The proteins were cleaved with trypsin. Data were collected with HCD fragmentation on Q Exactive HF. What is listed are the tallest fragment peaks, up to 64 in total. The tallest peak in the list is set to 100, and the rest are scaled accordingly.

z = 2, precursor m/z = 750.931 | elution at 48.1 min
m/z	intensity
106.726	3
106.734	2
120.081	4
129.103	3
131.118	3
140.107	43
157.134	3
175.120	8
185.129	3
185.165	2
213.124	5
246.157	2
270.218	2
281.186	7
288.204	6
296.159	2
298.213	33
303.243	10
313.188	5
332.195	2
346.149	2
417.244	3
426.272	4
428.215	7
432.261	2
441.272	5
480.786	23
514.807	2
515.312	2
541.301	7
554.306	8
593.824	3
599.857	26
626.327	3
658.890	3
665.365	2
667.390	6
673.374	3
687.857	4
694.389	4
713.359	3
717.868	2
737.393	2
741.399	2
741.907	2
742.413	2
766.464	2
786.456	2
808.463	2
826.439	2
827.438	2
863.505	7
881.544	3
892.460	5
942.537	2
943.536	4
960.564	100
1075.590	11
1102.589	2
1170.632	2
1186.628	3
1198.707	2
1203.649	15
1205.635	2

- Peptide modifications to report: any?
  Yes. Modification(s): propionylation on K2.

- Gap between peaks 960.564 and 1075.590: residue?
  The peaks are 115.026 apart, matching aspartate (D) with residue mass 115.027.

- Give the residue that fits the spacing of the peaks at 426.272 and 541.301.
  Taking the difference yields 115.029, in agreement with aspartate (D), residue mass 115.027.

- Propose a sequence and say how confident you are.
  * LK(+56.03)QDPPVIHELR (prob. 90%)

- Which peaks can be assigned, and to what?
  y1 175.120 | a2 270.218 | b2-NH3 281.186 | y2 288.204 | b2 298.213 | int(K(+56.03)Q) 313.188 | y3 417.244 | b3 426.272 | int(K(+56.03)QD) 428.215 | y7 2+ 432.261 | y8 2+ 480.786 | b4 541.301 | y4 554.306 | y5 667.390 | y11 2+ 694.389 | precursor-NH3 2+ 742.413 | y6 766.464 | y7 863.505 | y8-NH3 943.536 | y8 960.564 | y9 1075.590 | y10-NH3 1186.628 | y10 1203.649

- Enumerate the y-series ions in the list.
  y1, y2, y3, y4, y5, y6, y7, y8, y9, y10 and y11.

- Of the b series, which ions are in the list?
  b2, b3 and b4.

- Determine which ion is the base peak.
  You are looking at y8 at m/z 960.564, which corresponds to the last 8 residues (PPVIHELR), charge 1+.

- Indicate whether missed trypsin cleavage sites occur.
  Missed sites: 0.